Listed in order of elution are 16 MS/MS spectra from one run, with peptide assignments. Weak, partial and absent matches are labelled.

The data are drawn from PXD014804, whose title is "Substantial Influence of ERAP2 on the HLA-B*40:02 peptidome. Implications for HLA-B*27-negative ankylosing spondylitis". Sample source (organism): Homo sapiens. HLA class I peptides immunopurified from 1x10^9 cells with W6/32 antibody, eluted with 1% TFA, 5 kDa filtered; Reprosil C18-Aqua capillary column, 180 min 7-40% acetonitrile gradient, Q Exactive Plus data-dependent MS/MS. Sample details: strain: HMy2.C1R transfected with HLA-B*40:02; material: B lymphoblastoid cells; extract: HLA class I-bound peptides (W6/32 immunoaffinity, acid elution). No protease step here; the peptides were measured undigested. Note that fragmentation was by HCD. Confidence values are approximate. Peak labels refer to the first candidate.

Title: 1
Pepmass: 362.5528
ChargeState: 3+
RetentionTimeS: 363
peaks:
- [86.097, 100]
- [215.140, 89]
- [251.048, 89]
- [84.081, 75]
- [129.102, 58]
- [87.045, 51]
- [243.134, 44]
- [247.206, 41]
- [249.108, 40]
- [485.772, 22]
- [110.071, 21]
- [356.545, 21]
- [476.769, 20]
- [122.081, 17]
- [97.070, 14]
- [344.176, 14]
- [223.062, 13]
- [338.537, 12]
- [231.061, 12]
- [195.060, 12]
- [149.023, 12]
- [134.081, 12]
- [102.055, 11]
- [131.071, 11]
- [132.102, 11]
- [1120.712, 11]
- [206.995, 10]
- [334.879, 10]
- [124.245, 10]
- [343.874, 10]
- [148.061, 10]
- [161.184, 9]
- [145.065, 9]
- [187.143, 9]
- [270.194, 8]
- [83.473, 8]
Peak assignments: none made
Assignment: unidentified

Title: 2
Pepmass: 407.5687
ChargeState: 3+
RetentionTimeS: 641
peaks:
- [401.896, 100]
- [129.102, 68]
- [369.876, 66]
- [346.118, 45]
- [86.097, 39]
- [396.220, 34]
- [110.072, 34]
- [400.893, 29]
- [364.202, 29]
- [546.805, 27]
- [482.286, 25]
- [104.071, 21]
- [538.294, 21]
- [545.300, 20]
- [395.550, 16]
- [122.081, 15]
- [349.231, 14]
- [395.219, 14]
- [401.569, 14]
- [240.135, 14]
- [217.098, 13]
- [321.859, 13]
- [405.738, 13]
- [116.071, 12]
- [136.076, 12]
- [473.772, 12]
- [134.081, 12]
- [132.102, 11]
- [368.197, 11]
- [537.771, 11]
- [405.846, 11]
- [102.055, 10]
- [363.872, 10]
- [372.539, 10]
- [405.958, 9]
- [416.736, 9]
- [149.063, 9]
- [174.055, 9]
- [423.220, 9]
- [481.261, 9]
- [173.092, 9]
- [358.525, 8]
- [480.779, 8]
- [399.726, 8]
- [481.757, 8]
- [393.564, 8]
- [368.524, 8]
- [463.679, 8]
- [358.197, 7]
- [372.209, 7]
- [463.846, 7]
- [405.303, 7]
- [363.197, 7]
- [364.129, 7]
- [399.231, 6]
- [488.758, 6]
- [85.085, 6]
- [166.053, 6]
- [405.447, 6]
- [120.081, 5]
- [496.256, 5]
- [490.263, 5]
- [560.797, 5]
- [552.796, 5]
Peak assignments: y1 +L (132.10), y5^2 (349.23), y7^2 +HE (482.29), y7^3 (321.86), y8^2 +E (546.81), b8^2 (545.30), y7-17^2 (473.77), y8-17^2 (538.29), b2-18 (240.14), parent-18^3 (401.57), parent-17^3 (401.90), imm(L/I) (86.10), imm(E) (102.06), imm(H) (110.07)
Assignment: KEHERPRRL
Confidence: toss-up
Other contenders: KEHENLKPLL - long shot
More than one sequence is compatible with the scan.

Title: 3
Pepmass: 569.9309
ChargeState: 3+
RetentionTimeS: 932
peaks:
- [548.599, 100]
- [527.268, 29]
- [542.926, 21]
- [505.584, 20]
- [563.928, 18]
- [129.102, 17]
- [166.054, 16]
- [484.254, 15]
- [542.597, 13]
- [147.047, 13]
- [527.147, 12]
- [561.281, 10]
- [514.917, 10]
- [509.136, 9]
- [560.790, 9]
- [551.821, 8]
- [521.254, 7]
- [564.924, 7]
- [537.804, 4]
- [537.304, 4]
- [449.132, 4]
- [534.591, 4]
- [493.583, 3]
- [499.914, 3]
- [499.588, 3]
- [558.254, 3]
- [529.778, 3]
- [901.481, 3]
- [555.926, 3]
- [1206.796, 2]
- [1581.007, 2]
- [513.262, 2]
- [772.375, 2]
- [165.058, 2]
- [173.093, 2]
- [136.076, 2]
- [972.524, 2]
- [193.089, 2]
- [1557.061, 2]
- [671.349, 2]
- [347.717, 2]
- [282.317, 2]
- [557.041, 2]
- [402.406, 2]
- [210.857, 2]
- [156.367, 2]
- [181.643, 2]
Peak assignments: none made
Assignment: unidentified

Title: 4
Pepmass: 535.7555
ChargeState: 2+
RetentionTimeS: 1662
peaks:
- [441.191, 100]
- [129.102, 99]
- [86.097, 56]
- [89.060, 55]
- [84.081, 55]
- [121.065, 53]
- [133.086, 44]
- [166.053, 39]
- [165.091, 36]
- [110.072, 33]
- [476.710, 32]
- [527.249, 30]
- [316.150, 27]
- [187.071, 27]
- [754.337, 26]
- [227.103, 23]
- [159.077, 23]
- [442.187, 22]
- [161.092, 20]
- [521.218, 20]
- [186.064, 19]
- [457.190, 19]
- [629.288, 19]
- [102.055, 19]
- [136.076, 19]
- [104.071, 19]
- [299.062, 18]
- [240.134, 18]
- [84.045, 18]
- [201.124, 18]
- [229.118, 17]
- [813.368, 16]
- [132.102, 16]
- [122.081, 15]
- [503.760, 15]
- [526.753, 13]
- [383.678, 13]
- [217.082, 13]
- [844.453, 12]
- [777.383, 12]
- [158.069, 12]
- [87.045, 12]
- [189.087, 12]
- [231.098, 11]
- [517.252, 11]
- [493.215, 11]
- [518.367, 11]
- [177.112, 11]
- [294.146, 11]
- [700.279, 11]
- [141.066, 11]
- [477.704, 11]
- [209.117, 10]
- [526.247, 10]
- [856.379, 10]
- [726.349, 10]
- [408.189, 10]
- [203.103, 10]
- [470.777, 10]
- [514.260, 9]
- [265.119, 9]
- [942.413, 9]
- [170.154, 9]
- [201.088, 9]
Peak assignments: y1 +M[Oxidation] (166.05), y5 (700.28), y6 +L (813.37), y7 +E (942.41), y2-64 (265.12), b2-18 (240.13), parent-64^2 (503.76), parent-18^2 (526.75), parent-17^2 (527.25), imm(E-18) (84.05), imm(K-17) (84.08), imm(L/I) (86.10), imm(E) (102.06), imm(Y) (136.08)
Assignment: KELEEIYM[Oxidation]
Confidence: toss-up

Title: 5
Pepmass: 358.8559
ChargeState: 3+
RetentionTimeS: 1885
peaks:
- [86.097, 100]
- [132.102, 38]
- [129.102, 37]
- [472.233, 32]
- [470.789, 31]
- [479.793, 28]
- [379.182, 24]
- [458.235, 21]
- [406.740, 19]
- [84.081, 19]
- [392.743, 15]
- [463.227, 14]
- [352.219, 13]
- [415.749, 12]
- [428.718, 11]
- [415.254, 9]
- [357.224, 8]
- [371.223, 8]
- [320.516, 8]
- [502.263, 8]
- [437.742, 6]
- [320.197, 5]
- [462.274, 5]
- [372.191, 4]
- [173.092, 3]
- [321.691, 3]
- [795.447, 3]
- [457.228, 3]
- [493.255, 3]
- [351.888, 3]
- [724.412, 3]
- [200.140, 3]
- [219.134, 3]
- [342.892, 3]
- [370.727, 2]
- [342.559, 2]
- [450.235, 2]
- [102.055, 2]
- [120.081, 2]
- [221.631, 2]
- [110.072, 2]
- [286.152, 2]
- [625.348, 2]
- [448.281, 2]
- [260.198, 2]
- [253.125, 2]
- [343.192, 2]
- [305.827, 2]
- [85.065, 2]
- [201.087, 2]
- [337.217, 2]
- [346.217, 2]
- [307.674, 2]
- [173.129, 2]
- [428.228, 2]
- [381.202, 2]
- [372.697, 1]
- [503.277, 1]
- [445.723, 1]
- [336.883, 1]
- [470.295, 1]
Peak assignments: y1 +L (132.10), y2 +S (219.13), y7^2 (437.74), y8^2 +E (502.26), b2 +AE (201.09), b6^2 (379.18), b7^2 +V (428.72), b8^2 +S (472.23), y8-18^2 (493.26), b8-18^2 (463.23), a2 (173.09), internal ER (286.15), internal RDVS (458.24), imm(L/I) (86.10), imm(E) (102.06)
Assignment: AEERRDVSL
Confidence: very likely
Monoisotopic mass: 1073.5465 Da; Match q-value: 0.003; Species: Homo sapiens; Order not shown by the fragments: E3-D6

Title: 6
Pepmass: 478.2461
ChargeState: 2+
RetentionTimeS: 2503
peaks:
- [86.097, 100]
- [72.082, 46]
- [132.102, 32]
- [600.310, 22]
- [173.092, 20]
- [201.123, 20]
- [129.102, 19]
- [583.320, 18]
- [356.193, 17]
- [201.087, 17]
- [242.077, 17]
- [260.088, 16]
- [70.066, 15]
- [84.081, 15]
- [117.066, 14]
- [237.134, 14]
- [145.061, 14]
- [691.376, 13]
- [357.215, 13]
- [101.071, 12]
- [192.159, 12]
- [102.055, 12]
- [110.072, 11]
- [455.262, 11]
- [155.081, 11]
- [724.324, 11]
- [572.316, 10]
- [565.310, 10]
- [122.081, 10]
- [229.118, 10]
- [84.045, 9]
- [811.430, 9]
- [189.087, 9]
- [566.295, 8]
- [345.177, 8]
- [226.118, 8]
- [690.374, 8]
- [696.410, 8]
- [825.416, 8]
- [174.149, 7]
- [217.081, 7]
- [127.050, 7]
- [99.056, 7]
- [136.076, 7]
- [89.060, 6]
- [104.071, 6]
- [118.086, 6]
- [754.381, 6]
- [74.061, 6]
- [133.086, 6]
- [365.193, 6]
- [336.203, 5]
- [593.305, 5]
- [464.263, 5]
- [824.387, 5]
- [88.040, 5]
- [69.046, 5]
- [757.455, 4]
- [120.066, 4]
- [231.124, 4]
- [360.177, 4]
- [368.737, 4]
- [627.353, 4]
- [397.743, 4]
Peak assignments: y1 +T (120.07), y3 +HV (356.19), y4 +V (455.26), y5 +Q (583.32), y6 +I (696.41), y7 +D (811.43), b2 +GS (145.06), b3 +D (260.09), y1-18 (102.06), y2-18 (201.12), y5-18 (565.31), y5-17 (566.30), b2-18 (127.05), b3-18 (242.08), b7-18^2 (360.18), a2 (117.07), internal DI (229.12), internal VH (237.13), internal VHV (336.20), internal QVH (365.19), internal QVHV (464.26), imm(V) (72.08), imm(T) (74.06), imm(Q-17) (84.05), imm(L/I) (86.10), imm(D) (88.04), imm(Q) (101.07), imm(H) (110.07)
Assignment: GSDIQVHVT
Confidence: very likely
Monoisotopic mass: 954.4771 Da; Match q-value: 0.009; Species: Homo sapiens; Order not shown by the fragments: G1-S2, H7-V8

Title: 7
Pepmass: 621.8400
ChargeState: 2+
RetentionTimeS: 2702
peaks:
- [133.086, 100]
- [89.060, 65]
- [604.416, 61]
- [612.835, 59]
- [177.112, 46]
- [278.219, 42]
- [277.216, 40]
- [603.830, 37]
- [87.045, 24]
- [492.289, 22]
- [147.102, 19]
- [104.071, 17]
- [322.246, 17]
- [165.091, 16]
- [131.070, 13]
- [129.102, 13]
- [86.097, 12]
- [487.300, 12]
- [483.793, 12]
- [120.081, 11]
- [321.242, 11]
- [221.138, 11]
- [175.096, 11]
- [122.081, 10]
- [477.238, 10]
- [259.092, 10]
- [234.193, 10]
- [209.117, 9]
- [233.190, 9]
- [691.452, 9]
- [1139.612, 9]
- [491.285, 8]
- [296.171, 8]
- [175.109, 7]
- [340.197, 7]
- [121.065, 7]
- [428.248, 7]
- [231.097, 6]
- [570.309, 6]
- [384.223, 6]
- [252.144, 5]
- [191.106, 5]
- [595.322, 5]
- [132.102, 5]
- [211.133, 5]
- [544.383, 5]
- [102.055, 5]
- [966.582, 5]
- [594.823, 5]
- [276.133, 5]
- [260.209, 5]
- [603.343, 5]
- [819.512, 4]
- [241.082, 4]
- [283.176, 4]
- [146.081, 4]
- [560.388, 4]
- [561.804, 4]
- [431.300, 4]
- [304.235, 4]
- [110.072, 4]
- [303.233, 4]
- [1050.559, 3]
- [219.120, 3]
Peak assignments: none made
Assignment: unassigned

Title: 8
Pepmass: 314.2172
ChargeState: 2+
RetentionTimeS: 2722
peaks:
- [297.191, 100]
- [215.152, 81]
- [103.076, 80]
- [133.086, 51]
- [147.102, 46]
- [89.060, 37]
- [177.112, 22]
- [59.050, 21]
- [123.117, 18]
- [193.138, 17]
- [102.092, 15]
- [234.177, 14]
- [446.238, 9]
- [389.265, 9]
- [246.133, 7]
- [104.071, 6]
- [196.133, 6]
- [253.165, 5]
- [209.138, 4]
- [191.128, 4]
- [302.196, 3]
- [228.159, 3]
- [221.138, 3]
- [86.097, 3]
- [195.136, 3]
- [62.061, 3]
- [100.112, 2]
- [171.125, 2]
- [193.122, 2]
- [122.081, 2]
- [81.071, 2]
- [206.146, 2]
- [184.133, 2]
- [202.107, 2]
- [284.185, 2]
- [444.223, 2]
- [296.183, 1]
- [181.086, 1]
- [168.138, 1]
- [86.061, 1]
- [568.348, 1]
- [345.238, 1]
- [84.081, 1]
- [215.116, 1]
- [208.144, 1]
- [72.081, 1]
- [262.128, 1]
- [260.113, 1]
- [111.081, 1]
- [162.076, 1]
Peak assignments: none made
Assignment: unassigned

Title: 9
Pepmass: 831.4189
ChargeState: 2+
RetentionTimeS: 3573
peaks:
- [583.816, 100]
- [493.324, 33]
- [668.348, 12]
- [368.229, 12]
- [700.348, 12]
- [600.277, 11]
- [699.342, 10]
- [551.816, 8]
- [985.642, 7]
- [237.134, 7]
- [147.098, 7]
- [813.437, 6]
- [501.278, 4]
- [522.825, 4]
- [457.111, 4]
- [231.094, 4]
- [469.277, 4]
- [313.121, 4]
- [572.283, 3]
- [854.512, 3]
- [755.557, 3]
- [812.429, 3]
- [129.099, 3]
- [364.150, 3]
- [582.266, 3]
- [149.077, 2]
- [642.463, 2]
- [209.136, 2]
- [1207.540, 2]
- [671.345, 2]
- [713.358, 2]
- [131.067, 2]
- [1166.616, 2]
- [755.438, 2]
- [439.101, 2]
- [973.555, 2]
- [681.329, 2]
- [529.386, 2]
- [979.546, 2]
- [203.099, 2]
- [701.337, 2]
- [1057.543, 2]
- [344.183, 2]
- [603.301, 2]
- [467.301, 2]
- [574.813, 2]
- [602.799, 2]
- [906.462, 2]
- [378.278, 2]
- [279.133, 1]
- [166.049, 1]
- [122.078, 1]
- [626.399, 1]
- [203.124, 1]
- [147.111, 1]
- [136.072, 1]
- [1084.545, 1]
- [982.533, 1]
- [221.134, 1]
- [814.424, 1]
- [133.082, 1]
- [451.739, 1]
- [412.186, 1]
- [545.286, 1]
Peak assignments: none made
Assignment: none found

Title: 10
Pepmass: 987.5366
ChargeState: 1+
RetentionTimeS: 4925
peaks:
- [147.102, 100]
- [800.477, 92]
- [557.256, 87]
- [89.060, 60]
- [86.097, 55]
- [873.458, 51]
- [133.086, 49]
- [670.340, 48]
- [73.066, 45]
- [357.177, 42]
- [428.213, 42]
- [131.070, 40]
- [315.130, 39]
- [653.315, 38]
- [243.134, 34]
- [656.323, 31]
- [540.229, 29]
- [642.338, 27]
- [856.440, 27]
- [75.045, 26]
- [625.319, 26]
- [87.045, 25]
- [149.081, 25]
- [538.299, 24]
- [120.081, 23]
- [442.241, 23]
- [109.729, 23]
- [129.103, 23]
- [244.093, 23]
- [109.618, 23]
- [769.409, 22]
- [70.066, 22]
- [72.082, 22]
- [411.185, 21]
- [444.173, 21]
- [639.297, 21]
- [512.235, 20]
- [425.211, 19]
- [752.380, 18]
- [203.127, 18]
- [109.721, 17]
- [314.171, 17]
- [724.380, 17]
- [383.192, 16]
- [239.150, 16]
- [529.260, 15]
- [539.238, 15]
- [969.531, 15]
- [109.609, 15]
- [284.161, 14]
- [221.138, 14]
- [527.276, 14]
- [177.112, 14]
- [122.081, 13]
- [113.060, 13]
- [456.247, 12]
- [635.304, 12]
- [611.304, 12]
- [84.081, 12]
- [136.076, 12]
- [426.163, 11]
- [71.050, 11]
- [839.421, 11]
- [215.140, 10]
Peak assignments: b2 +LE (243.13), b3 +A (314.17), b4 +N (428.21), b5 +E (557.26), b6 +I (670.34), b7 +V (769.41), b8 +S (856.44), b4-17 (411.19), b5-17 (540.23), b6-17 (653.32), b7-17 (752.38), b8-17 (839.42), a2 (215.14), a5 (529.26), parent-18 (969.53), internal EAN (315.13), internal NEI (357.18), internal EANE (444.17), internal NEIV (456.25), imm(V) (72.08), imm(L/I) (86.10)
Assignment: LEANEIVSL
Confidence: very likely
Monoisotopic mass: 986.5284 Da; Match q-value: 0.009; Species: Homo sapiens; Order not shown by the fragments: L1-E2

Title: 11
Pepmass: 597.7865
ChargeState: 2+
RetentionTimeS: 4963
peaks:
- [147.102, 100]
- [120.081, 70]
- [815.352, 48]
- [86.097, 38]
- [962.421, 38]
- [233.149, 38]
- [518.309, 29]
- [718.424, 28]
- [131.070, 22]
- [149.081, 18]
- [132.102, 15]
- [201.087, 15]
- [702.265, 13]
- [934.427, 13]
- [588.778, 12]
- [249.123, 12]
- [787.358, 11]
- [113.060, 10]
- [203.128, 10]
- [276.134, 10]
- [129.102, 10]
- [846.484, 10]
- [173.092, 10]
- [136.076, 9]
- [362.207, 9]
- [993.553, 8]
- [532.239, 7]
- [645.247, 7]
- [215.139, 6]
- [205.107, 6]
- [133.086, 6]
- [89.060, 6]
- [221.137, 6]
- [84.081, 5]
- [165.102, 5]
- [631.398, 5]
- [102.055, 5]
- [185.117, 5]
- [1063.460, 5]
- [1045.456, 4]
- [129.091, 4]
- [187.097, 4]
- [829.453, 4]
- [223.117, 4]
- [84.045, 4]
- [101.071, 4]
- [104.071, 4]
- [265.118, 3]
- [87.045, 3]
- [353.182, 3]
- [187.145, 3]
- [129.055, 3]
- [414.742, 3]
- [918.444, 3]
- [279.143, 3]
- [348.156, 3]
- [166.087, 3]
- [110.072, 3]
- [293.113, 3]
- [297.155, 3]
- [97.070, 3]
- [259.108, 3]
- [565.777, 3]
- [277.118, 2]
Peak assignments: y1 +L (132.10), y2 +T (233.15), b5 (645.25), b6 +G (702.27), b7 +L (815.35), b8 +F (962.42), b9 +T (1063.46), b9^2 (532.24), y2-18 (215.14), y3-18 (362.21), b9-18 (1045.46), a7 (787.36), a8 (934.43), parent-18^2 (588.78), internal FT (249.12), imm(E-18) (84.05), imm(L/I) (86.10), imm(E) (102.06), imm(F) (120.08)
Assignment: REDEDGLFTL
Confidence: very likely
Monoisotopic mass: 1193.5564 Da; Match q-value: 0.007; Species: Homo sapiens; Order not shown by the fragments: R1-D5

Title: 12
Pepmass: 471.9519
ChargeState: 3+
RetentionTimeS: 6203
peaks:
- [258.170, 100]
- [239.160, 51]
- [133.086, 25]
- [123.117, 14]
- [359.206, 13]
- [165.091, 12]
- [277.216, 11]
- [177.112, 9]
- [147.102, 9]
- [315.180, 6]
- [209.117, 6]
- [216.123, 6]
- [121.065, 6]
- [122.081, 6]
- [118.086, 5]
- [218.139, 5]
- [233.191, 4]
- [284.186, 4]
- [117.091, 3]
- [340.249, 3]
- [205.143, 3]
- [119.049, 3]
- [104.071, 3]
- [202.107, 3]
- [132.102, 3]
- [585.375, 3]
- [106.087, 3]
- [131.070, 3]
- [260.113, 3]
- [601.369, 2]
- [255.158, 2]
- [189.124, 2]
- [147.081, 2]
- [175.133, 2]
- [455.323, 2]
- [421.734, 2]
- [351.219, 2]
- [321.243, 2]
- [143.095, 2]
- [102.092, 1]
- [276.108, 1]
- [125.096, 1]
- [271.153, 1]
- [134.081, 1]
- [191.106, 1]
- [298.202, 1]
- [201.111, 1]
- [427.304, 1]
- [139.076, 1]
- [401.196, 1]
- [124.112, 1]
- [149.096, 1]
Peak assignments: none made
Assignment: unassigned

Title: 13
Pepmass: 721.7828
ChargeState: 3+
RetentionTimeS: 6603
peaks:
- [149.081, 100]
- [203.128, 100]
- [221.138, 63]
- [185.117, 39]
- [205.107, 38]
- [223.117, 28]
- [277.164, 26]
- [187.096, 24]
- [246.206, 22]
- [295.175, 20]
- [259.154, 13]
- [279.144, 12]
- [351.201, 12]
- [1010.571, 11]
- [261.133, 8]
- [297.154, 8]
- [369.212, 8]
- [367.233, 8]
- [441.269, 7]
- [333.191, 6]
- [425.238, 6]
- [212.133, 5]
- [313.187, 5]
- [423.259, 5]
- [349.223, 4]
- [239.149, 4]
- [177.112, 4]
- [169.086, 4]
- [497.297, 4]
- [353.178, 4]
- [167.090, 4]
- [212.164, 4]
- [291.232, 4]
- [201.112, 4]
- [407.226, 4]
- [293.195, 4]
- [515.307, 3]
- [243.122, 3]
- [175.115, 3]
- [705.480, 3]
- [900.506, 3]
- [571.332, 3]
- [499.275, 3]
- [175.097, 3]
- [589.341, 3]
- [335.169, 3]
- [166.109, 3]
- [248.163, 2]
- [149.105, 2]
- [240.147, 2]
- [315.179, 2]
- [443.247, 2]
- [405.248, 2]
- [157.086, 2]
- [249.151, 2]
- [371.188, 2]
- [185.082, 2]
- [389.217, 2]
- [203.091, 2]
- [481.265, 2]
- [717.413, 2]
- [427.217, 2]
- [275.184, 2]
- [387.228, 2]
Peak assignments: none made
Assignment: no peptide assigned

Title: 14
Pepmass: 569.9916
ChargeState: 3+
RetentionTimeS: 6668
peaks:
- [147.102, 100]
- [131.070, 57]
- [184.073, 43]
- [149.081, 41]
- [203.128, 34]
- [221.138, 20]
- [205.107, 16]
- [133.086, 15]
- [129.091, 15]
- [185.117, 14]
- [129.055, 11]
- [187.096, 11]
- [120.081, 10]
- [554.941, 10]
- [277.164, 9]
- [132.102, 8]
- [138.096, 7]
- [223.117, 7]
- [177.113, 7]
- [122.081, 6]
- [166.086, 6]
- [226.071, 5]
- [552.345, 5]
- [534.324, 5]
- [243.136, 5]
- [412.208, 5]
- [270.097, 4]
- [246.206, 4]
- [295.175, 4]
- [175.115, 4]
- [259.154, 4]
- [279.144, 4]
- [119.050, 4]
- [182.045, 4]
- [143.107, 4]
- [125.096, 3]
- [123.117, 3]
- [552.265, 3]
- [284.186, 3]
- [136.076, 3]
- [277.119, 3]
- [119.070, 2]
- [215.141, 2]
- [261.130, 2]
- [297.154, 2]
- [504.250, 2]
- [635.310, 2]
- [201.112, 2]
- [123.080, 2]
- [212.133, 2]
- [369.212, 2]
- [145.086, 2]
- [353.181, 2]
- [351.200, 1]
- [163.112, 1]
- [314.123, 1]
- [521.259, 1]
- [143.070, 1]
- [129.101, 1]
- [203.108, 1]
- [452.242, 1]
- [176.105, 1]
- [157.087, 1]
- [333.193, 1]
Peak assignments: none made
Assignment: no peptide assigned

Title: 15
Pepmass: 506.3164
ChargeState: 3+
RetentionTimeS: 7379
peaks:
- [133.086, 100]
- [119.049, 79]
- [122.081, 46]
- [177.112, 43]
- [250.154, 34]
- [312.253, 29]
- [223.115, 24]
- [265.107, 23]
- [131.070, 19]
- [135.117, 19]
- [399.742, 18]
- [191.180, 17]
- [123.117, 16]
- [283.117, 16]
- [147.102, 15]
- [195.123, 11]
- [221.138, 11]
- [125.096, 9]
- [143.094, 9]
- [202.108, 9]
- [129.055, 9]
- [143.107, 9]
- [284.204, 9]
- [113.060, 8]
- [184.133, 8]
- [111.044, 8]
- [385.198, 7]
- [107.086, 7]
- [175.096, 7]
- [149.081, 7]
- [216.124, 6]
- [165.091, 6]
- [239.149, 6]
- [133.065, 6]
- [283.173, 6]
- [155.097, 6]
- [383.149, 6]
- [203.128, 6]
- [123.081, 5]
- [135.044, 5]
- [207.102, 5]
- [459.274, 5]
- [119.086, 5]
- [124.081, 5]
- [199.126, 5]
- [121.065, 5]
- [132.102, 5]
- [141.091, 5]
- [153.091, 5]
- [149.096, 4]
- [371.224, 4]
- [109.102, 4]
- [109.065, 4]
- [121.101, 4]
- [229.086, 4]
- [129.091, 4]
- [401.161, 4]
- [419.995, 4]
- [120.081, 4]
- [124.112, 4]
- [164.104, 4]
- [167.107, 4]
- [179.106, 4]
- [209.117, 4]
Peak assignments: none made
Assignment: unidentified

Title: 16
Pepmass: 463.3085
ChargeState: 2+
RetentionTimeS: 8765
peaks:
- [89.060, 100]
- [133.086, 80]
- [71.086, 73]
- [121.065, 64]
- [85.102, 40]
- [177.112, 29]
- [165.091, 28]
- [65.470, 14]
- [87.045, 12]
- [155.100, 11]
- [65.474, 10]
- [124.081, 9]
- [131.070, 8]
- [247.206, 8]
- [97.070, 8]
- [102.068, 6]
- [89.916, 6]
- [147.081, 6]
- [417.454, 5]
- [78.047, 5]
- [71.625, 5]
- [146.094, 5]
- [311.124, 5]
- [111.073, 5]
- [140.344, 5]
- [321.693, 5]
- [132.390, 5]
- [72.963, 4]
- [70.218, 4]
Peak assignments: none made
Assignment: unidentified